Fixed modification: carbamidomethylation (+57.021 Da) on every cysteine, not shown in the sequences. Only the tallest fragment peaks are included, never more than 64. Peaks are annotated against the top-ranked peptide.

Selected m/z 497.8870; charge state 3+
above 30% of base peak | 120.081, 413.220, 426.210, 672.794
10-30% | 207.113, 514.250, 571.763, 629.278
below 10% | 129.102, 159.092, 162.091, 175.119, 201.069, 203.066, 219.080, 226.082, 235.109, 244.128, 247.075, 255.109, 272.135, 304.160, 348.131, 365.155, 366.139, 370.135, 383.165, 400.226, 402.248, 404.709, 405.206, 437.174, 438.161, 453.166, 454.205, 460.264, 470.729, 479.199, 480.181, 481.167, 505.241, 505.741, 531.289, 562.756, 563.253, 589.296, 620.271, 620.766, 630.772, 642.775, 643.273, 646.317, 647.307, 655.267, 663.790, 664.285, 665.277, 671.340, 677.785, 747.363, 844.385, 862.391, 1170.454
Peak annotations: 175.119 is y1 +R; 304.160 is y2 +E; 460.264 is y3 +R; 413.220 is y6^2 +HVE; 470.729 is y7^2 +D; 514.250 is y8^2 +S; 571.763 is y9^2 +D; 629.278 is y10^2 +D; 672.794 is y11^2 +S; 235.109 is b2 +FS; 404.709 is y6-NH3^2; 505.241 is y8-H2O^2; 505.741 is y8-NH3^2; 562.756 is y9-H2O^2; 563.253 is y9-NH3^2; 620.271 is y10-H2O^2; 620.766 is y10-NH3^2; 663.790 is y11-H2O^2; 664.285 is y11-NH3^2; 207.113 is a2; 203.066 is internal SD; 120.081 is imm. F
Leading candidate: FSDDSDHVERER
Probability correct: 99%
Precursor error: +0.4 ppm
Matched intensity: 70%
Bonds covered: 9 of 11
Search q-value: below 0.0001
Neutral mass: 1490.639 Da

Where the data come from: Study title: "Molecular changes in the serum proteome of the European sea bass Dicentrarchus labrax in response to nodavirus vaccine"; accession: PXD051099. Source species: Dicentrarchus labrax. Recorded for this sample: material: blood serum. Digestion of the proteins employed trypsin. The instrument used was Orbitrap Exploris 480.